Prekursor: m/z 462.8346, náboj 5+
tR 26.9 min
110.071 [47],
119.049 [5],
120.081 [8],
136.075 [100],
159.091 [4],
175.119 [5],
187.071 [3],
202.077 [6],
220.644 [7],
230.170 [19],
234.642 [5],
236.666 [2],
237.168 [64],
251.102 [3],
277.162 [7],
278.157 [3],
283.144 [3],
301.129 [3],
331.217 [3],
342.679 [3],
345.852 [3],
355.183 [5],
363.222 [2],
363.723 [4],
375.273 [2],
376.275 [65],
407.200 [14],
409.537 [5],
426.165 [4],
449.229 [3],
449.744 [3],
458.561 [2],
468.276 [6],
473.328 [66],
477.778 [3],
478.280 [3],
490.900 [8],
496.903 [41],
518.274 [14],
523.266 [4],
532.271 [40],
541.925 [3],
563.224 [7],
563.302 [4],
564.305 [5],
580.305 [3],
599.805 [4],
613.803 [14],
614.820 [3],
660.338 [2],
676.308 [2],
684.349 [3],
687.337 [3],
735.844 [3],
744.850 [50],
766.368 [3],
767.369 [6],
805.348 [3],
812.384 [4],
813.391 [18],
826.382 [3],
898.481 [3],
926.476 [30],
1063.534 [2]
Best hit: (tmt)-THSEEIHYFDYADPK(tmt)
ID confidence: secure
Alternative assignments: none
Chemical formula: C100[13C]8H154N22[15N]2O32
Matched intensity: 83%
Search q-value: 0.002
Order taken from the database: A12-D13
Peak identities: 110.071 is immonium H; 120.081 is immonium F; 136.075 is immonium Y; 187.071 is AD internal; 230.170 is intact tag; 234.642 is b2^2; 237.168 is y2^2; 278.157 is b3^2; 301.129 is HY internal; 331.217 is b1; 342.679 is b4^2; 355.183 is b7^3; 376.275 is y1; 407.200 is b5^2; 409.537 is b8^3; 426.165 is YFD internal; 458.561 is b9^3; 468.276 is b2; 473.328 is y2; 496.903 is b10^3; 523.266 is b7-H2O^2; 532.271 is b7^2; 563.224 is HYFD internal; 613.803 is b8^2; 684.349 is b4; 687.337 is b9^2; 735.844 is b10-H2O^2; 744.850 is b10^2; 813.391 is b5; 826.382 is b11^2; 898.481 is a6; 926.476 is b6; 1063.534 is b7

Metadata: Source species: Chryseobacterium sp. P567. Experimental condition: strain: WX1; material: cells; time: 24 h; medium: doxycycline degradation medium. Proteolysis was carried out with trypsin. Instrument: Orbitrap Exploris 480; fragmentation: HCD.